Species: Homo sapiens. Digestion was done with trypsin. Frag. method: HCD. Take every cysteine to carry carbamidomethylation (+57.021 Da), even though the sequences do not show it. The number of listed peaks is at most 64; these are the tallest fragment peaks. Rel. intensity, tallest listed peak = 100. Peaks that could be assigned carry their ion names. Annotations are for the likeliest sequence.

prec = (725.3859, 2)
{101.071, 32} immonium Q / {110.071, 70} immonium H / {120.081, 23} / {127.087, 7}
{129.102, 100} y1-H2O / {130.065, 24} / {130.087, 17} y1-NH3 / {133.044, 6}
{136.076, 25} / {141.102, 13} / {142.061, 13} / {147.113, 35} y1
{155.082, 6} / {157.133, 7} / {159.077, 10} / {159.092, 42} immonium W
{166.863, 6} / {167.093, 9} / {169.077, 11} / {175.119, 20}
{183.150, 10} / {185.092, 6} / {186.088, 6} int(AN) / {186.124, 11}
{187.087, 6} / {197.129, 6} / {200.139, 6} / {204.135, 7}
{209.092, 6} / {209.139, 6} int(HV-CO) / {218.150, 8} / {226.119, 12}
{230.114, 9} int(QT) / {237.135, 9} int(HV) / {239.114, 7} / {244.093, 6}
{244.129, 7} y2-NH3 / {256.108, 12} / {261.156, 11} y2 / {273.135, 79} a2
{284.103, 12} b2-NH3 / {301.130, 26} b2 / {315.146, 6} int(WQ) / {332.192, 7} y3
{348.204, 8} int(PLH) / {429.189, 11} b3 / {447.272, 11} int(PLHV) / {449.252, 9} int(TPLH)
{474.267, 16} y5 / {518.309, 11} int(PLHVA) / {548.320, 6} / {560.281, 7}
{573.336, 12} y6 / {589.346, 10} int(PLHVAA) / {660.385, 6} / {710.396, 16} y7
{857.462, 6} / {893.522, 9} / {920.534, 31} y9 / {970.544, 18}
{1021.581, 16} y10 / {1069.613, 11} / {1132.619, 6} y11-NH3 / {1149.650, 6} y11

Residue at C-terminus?
Lysine [K].

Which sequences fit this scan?
NWQTPLHVAAANK
How sure: 0.99